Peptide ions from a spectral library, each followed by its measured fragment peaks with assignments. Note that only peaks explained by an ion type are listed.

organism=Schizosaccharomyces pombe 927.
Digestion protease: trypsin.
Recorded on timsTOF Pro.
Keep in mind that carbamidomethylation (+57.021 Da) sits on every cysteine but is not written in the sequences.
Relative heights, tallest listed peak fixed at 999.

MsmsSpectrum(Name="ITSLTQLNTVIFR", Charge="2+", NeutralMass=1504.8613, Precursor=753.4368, Mz=np.array([284.16, 302.17, 322.19, 457.24, 498.30, 516.30, 534.34, 635.39, 688.39, 744.92, 749.43, 862.52, 973.54, 990.57, 1091.62]), i=np.array([229, 171, 126, 96, 169, 149, 104, 195, 147, 354, 999, 751, 104, 245, 549]), ann=["b3-H2O", "b3", "y2", "internal TQLN", "b5-H2O", "b5", "y4", "y5", "y12-NH3(2+)", "precursor-NH3(2+)", "y6", "y7", "y8-NH3", "y8", "y9"])
Chance of being right: 0.99

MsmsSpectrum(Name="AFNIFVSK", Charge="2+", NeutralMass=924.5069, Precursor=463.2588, Mz=np.array([234.15, 333.15, 333.21, 345.20, 375.20, 474.27, 480.28, 593.37, 690.38, 707.41, 854.48]), i=np.array([118, 101, 263, 49, 687, 89, 822, 130, 237, 999, 164]), ann=["y2", "b3", "y3", "y6-H2O(2+)", "internal FNI", "internal NIFV", "y4", "y5", "y6-NH3", "y6", "y7"])
Chance of being right: 0.99

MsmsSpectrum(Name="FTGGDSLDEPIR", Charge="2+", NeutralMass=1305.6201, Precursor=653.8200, Mz=np.array([221.13, 231.11, 249.12, 368.23, 385.26, 478.19, 514.30, 520.75, 571.29, 629.32, 742.41, 775.33, 829.44, 944.47, 983.48, 1001.49, 1058.51, 1159.55]), i=np.array([78, 39, 77, 89, 168, 153, 397, 43, 88, 445, 199, 41, 707, 179, 69, 294, 999, 155]), ann=["a2", "b2-H2O", "b2", "y3-NH3", "y3", "b5", "y4", "y10-H2O(2+)", "y11-H2O(2+)", "y5", "y6", "b8-H2O", "y7", "y8", "y9-H2O", "y9", "y10", "y11"])
Chance of being right: 0.99

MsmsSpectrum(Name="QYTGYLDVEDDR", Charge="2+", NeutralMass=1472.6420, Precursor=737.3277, Mz=np.array([247.11, 264.14, 265.12, 290.15, 328.18, 376.15, 387.16, 393.18, 433.17, 534.21, 596.24, 633.29, 748.31, 823.36, 861.40, 923.42, 1024.47, 1081.48, 1182.53, 1345.59]), i=np.array([95, 162, 90, 94, 66, 213, 70, 190, 330, 134, 285, 225, 999, 180, 930, 57, 93, 552, 777, 89]), ann=["internal YT-H2O", "a2", "internal YT", "y2", "internal LDV", "b3-NH3", "y3-H2O", "b3", "b4-NH3", "y4", "b5-NH3", "y5", "y6", "b7-H2O", "y7", "b8-NH3", "y8", "y9", "y10", "y11"])
Chance of being right: 0.99

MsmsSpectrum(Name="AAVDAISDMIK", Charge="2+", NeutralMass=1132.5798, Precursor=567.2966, Mz=np.array([260.20, 286.14, 300.16, 316.15, 334.11, 360.16, 391.24, 428.21, 593.30, 706.38, 777.42, 892.45, 991.51]), i=np.array([62, 41, 150, 48, 112, 34, 63, 71, 478, 439, 589, 999, 398]), ann=["y2", "internal AVD", "internal DAI", "internal ISD", "internal SDM", "internal DMI", "y3", "b5", "y5", "y6", "y7", "y8", "y9"])
Chance of being right: 0.99